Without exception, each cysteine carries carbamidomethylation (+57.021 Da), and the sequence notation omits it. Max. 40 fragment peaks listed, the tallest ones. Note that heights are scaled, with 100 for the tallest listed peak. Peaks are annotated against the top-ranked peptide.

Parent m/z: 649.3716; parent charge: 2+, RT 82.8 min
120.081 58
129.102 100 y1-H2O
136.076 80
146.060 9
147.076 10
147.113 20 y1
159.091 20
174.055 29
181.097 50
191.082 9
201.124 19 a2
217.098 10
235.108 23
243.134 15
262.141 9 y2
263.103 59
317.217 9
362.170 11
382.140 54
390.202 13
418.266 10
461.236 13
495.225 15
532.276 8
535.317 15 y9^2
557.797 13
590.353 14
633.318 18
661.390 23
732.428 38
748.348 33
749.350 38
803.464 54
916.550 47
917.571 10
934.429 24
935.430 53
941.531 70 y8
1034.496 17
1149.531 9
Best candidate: DIKPENILLDK (60%) or DLKPENILLDK (25%)

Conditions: The protease here was trypsin. The technique used to fragment the peptides was HCD.